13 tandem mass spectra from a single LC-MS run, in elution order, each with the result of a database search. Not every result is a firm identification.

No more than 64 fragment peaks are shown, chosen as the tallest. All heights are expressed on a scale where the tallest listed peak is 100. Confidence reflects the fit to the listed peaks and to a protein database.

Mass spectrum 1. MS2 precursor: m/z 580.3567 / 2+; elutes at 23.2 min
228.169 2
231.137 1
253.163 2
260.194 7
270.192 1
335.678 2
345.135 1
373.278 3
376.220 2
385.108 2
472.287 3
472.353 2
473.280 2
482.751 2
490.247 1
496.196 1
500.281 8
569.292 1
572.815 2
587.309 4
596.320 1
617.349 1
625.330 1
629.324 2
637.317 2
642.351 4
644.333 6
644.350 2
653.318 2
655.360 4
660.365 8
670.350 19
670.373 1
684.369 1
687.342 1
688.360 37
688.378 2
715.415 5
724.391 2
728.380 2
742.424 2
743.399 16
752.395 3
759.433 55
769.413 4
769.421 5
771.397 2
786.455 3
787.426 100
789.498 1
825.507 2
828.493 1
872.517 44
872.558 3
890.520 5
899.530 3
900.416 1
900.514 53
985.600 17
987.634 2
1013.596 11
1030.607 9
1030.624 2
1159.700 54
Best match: IRTESTVILK
Confidence: almost certain
Modifications: none
Fragment annotation:
m/z 260.19: y2
m/z 373.28: y3
m/z 472.35: y4
m/z 890.52: y8
m/z 270.19: b2
m/z 500.28: b4
m/z 587.31: b5
m/z 688.36: b6
m/z 787.43: b7
m/z 900.51: b8
m/z 1013.60: b9
m/z 872.52: y8-H2O
m/z 253.16: b2-NH3
m/z 670.35: b6-H2O
m/z 335.68: b6-H2O^2+
m/z 769.42: b7-H2O
m/z 472.29: a4
m/z 660.37: a6
m/z 759.43: a7
m/z 985.60: a9
m/z 1159.70: prec

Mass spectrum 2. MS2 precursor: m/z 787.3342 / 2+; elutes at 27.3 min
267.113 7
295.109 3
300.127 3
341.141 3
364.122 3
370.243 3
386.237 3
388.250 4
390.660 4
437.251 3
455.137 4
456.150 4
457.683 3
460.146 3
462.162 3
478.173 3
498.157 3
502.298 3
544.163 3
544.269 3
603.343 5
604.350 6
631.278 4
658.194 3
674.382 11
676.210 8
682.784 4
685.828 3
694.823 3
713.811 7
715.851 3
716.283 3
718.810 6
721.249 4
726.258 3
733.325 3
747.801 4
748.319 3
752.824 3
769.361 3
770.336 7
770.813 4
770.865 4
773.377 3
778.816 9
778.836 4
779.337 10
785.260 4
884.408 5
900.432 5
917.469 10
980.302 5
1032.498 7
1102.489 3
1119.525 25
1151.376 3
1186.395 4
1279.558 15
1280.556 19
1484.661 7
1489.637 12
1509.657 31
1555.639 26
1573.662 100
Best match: M[+15.9949]FC[+57.0215]SDQDATNQLK
Confidence: almost certain
Modifications: oxidation on M1 and carbamidomethylation on C3
Fragment annotation:
m/z 388.25: y3
m/z 502.30: y4
m/z 603.34: y5
m/z 674.38: y6
m/z 917.47: y8
m/z 1032.50: y9
m/z 1119.53: y10
m/z 1279.56: y11
m/z 713.81: y12^2+
m/z 295.11: b2
m/z 455.14: b3
m/z 785.26: b6
m/z 1186.40: b10
m/z 370.24: y3-H2O
m/z 900.43: y8-NH3
m/z 1102.49: y10-NH3
m/z 631.28: y11-H2O^2+
m/z 478.17: b4-CH4SO
m/z 267.11: a2
m/z 778.82: prec-NH3^2+
m/z 1573.66: prec
m/z 1280.56: y11 13C

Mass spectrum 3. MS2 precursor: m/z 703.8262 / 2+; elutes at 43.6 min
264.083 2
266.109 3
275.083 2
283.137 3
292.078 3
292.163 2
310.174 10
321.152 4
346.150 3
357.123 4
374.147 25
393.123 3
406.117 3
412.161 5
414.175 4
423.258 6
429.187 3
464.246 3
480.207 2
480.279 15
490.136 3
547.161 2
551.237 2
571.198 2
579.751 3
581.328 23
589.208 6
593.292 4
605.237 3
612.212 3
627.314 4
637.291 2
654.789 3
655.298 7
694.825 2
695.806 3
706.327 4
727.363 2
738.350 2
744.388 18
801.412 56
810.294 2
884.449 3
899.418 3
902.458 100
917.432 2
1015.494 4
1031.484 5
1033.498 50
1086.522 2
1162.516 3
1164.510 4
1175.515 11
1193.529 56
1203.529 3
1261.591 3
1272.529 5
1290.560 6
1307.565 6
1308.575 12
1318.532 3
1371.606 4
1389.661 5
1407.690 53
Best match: VNC[+57.0215]MTGYTGLYK
Confidence: almost certain
Modifications: carbamidomethylation on C3
Fragment annotation:
m/z 310.17: y2
m/z 423.26: y3
m/z 480.28: y4
m/z 581.33: y5
m/z 744.39: y6
m/z 801.41: y7
m/z 902.46: y8
m/z 1033.50: y9
m/z 1193.53: y10
m/z 1307.57: y11
m/z 374.15: b3
m/z 292.16: y2-H2O
m/z 727.36: y6-NH3
m/z 884.45: y8-H2O
m/z 1015.49: y9-H2O
m/z 1175.52: y10-H2O
m/z 357.12: b3-NH3
m/z 589.21: b5-NH3
m/z 346.15: a3
m/z 694.83: prec-H2O^2+
m/z 264.08: int. C[+57.0215]M-CO
m/z 292.08: int. C[+57.0215]M
m/z 393.12: int. C[+57.0215]MT
m/z 406.12: int. NC[+57.0215]M

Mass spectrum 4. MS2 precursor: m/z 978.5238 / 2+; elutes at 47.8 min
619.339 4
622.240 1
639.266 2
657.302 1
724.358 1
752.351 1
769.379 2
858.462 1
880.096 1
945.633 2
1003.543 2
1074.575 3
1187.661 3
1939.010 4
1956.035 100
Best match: IEANNNIIAEAAITENKK
Confidence: about even
Fragment annotation:
m/z 619.34: y5
m/z 1003.54: y9
m/z 1074.58: y10
m/z 1187.66: y11
m/z 769.38: b7
m/z 639.27: b6-NH3
m/z 752.35: b7-NH3
m/z 1956.04: prec

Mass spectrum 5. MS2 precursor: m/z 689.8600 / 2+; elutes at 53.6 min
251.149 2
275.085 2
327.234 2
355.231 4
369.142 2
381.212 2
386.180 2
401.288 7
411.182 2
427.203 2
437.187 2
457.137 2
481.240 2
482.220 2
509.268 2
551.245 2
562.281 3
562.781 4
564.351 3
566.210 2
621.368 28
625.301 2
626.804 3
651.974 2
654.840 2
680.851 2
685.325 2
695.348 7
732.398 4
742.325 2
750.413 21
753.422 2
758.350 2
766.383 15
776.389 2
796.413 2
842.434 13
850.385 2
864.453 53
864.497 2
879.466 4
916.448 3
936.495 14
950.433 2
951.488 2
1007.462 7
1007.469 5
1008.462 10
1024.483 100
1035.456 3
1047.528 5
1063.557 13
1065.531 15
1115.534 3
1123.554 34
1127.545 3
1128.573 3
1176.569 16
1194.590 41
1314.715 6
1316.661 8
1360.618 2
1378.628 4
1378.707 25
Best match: AIAVC[+57.0215]NEGYILR
Confidence: almost certain
Modifications: carbamidomethylation on C5
Fragment annotation:
m/z 401.29: y3
m/z 564.35: y4
m/z 621.37: y5
m/z 750.41: y6
m/z 864.45: y7
m/z 1024.48: y8
m/z 1123.55: y9
m/z 562.28: y9^2+
m/z 1194.59: y10
m/z 355.23: b4
m/z 758.35: b7
m/z 732.40: y6-H2O
m/z 1007.46: y8-NH3
m/z 1176.57: y10-H2O
m/z 680.85: prec-H2O^2+
m/z 1378.71: prec
m/z 562.78: y9^2+ 13C

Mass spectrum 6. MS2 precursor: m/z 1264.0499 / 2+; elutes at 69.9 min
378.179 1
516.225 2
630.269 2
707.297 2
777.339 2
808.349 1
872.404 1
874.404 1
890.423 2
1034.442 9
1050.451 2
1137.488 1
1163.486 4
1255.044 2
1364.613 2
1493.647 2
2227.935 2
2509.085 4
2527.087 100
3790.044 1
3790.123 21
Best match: EAVTDNFLC[+57.0215]SGGIEPETDDVAC[+57.0215]K
Confidence: almost certain
Modifications: carbamidomethylation on C9 and carbamidomethylation on C22
Fragment annotation:
m/z 378.18: y3
m/z 707.30: y6
m/z 808.35: y7
m/z 1034.44: y9
m/z 1163.49: y10
m/z 2227.94: y20
m/z 516.23: b5
m/z 630.27: b6
m/z 777.34: b7
m/z 890.42: b8
m/z 1050.45: b9
m/z 1137.49: b10
m/z 1364.61: b13
m/z 1493.65: b14
m/z 872.40: b8-H2O
m/z 1255.04: prec-H2O^2+
m/z 2527.09: prec

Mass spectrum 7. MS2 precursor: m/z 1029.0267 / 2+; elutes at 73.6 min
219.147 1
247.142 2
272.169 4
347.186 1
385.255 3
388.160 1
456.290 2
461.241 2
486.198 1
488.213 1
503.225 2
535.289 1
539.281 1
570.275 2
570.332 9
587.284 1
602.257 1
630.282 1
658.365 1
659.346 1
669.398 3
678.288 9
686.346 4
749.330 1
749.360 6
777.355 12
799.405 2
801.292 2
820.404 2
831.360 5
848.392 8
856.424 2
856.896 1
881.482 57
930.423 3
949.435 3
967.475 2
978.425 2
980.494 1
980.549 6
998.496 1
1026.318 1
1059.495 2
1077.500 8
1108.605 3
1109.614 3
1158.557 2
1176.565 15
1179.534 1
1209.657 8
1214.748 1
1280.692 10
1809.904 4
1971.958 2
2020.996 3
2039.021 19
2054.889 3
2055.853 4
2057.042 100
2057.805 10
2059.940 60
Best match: VFVDGC[+57.0215]VATQVPDVNALPR
Confidence: almost certain
Modifications: carbamidomethylation on C6
Fragment annotation:
m/z 272.17: y2
m/z 385.26: y3
m/z 456.29: y4
m/z 570.33: y5
m/z 669.40: y6
m/z 881.48: y8
m/z 980.55: y9
m/z 1108.61: y10
m/z 1209.66: y11
m/z 1280.69: y12
m/z 856.42: y16^2+
m/z 247.14: b2
m/z 461.24: b4
m/z 678.29: b6
m/z 777.36: b7
m/z 848.39: b8
m/z 949.44: b9
m/z 1077.50: b10
m/z 1176.57: b11
m/z 1059.50: b10-H2O
m/z 1158.56: b11-H2O
m/z 219.15: a2
m/z 749.36: a7
m/z 820.40: a8
m/z 2057.04: prec
m/z 1109.61: y10 13C

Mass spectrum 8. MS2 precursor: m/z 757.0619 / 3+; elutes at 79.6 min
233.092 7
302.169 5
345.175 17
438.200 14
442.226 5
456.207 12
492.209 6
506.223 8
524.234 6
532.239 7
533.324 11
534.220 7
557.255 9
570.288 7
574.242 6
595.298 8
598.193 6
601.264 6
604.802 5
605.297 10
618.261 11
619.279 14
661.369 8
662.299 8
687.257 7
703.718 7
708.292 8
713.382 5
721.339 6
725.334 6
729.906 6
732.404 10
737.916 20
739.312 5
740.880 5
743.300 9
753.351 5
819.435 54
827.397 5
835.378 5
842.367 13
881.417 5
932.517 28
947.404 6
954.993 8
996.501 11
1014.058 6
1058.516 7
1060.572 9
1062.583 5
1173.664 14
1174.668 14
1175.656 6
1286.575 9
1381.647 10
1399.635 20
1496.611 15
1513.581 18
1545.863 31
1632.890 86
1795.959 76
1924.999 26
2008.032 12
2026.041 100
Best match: GSVTEYSATSILQISAEAWKK
Confidence: almost certain
Modifications: none
Fragment annotation:
m/z 661.37: y5
m/z 732.40: y6
m/z 819.44: y7
m/z 932.52: y8
m/z 1060.57: y9
m/z 1173.66: y10
m/z 737.92: y13^2+
m/z 1545.86: y14
m/z 1632.89: y15
m/z 1795.96: y16
m/z 1925.00: y17
m/z 2026.04: y18
m/z 345.18: b4
m/z 2008.03: y18-H2O
m/z 456.21: b5-H2O
m/z 619.28: b6-H2O
m/z 302.17: int. TSI
m/z 1174.67: y10 13C

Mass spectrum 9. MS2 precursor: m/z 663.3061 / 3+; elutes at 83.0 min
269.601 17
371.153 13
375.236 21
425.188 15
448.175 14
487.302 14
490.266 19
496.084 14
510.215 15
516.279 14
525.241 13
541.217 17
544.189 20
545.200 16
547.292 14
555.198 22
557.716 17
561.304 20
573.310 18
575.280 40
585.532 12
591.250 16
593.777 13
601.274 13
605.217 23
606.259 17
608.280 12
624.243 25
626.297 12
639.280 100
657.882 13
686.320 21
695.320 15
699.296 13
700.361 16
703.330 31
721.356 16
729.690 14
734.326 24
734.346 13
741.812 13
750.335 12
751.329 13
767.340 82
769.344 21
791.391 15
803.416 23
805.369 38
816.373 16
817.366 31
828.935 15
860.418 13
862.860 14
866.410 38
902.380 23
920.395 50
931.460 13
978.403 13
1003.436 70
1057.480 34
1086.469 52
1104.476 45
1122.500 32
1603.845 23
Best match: ADFKVDEDTTVQVDMM[+15.9949]K
Confidence: about even
Alternatives: ADFKVDEDTTVQVDM[+15.9949]MK [about even]
Same sequence; the site is what is uncertain.
Fragment annotation (best match):
m/z 425.19: y3
m/z 639.28: y5
m/z 767.34: y6
m/z 866.41: y7
m/z 561.30: b5
m/z 805.37: b7
m/z 920.40: b8
m/z 1122.50: b10
m/z 902.38: b8-H2O
m/z 1003.44: b9-H2O
m/z 1104.48: b10-H2O
m/z 375.24: int. FKV
m/z 490.27: int. DFKV

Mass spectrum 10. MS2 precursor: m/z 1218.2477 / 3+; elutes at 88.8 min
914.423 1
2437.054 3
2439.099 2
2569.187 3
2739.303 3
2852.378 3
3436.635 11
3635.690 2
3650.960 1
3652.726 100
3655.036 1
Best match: TDPC[+57.0215]EVVLGITLEETEC[+57.0215]HIVNPKPLDQC[+57.0215]ETR
Confidence: about even
Fragment annotation:
m/z 2569.19: y21
m/z 2739.30: y23
m/z 2852.38: y24
m/z 3436.64: y29
m/z 914.42: b8
m/z 3652.73: prec

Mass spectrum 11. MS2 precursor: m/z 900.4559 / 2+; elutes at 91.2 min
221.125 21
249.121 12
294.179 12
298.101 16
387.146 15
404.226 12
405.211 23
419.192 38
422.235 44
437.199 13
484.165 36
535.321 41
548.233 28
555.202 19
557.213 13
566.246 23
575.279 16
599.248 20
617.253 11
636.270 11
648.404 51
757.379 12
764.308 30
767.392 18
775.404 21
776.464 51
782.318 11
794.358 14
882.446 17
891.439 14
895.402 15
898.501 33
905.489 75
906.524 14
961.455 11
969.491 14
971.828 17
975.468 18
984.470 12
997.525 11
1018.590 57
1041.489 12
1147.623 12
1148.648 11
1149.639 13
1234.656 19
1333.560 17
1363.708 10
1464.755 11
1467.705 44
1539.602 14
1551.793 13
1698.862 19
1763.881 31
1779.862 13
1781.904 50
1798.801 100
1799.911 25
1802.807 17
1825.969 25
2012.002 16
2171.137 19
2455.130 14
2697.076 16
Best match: TFSTESELEQLLQFK
Confidence: almost certain
Modifications: none
Fragment annotation:
m/z 294.18: y2
m/z 422.24: y3
m/z 535.32: y4
m/z 648.40: y5
m/z 776.46: y6
m/z 1018.59: y8
m/z 1147.62: y9
m/z 1234.66: y10
m/z 1363.71: y11
m/z 1464.76: y12
m/z 1551.79: y13
m/z 1698.86: y14
m/z 249.12: b2
m/z 437.20: b4
m/z 566.25: b5
m/z 782.32: b7
m/z 895.40: b8
m/z 404.23: y3-H2O
m/z 405.21: y3-NH3
m/z 767.39: y13-H2O^2+
m/z 419.19: b4-H2O
m/z 548.23: b5-H2O
m/z 764.31: b7-H2O
m/z 221.13: a2
m/z 891.44: prec-H2O^2+
m/z 1799.91: prec

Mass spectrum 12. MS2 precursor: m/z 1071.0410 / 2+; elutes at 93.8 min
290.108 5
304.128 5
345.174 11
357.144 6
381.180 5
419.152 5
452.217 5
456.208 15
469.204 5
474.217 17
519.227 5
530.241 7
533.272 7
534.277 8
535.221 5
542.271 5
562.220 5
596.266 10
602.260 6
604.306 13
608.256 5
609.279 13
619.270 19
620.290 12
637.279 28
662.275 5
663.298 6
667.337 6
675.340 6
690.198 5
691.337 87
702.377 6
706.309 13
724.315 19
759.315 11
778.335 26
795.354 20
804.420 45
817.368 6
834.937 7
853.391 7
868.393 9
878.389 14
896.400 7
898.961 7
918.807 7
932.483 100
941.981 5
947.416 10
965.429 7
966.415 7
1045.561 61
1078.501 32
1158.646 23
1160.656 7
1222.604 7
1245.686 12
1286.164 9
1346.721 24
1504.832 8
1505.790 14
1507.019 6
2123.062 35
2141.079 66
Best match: GSVTEYSATSILQISAEAWK
Confidence: almost certain
Modifications: none
Fragment annotation:
m/z 533.27: y4
m/z 604.31: y5
m/z 691.34: y6
m/z 804.42: y7
m/z 932.48: y8
m/z 1045.56: y9
m/z 1158.65: y10
m/z 1245.69: y11
m/z 1346.72: y12
m/z 898.96: y16^2+
m/z 345.17: b4
m/z 474.22: b5
m/z 637.28: b6
m/z 724.32: b7
m/z 795.35: b8
m/z 896.40: b9
m/z 456.21: b5-H2O
m/z 619.27: b6-H2O
m/z 706.31: b7-H2O
m/z 878.39: b9-H2O
m/z 965.43: b10-H2O
m/z 1078.50: b11-H2O
m/z 2141.08: prec

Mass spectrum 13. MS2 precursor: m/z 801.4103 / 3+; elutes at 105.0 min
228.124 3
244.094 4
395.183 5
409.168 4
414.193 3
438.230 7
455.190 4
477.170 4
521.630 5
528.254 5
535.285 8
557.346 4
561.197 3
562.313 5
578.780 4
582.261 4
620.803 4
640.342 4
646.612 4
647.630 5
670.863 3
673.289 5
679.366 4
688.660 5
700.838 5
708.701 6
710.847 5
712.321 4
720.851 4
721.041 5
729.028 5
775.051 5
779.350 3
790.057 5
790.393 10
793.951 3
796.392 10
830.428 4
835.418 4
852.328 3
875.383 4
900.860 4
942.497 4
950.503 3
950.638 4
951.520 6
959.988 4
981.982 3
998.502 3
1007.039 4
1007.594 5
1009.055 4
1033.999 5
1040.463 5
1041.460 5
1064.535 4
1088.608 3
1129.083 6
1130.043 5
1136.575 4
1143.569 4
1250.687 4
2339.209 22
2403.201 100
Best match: HSSAVSVEENISISNISIPGFSK
Confidence: about even
Fragment annotation:
m/z 438.23: y4
m/z 535.29: y5
m/z 1040.46: b10
m/z 720.85: b14^2+
m/z 1041.46: b10 13C

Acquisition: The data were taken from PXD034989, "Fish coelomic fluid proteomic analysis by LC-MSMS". Proteolytic enzyme: trypsin. Instrument for these spectra: timsTOF Pro.